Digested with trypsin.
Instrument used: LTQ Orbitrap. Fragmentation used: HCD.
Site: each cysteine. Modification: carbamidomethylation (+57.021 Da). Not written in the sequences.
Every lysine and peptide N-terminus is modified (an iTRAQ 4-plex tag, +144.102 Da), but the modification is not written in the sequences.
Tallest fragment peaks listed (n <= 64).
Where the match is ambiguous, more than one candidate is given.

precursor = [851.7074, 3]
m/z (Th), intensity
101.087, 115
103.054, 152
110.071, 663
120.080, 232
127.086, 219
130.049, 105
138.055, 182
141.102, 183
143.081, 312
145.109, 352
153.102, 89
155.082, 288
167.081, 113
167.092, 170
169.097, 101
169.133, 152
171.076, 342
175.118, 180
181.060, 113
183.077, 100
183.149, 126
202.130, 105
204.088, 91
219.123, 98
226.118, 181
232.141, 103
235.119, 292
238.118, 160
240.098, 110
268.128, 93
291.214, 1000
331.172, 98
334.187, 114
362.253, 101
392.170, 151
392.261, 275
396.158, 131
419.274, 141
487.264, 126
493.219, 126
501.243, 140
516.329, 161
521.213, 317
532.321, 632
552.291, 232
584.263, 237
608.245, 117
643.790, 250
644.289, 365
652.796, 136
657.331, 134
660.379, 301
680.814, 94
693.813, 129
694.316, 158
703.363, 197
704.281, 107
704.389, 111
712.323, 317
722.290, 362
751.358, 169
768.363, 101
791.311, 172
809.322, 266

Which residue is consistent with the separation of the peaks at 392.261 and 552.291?
Between the peaks lies a gap of 160.030, matching cysteine (C) with carbamidomethylation, for which the residue mass is 160.031.

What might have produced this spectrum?
SCESNSPFPVHPGTAECCTK 0.90

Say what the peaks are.
291.214  y1
392.261  y2
552.291  y3
712.323  y4
584.263  y9++
652.796  y10++
232.141  b1
392.170  b2
521.213  b3
608.245  b4
722.290  b5
809.322  b6
693.813  b11++
694.316  y4-H2O
643.790  y10-H2O++
704.281  b5-H2O
791.311  b6-H2O
493.219  a3
127.086  internal-PG-CO
155.082  internal-PG
235.119  internal-HP
334.187  internal-PVH
110.071  immonium H
120.080  immonium F
145.109  intact tag
644.289  y10-H2O++ isotope

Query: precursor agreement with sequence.
A theoretical m/z of 851.7185 puts the error at -13.1 ppm.

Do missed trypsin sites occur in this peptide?
Zero.

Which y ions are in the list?
y1, y2, y3, y4, y9 and y10.

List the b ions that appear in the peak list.
b1, b2, b3, b4, b5, b6 and b11.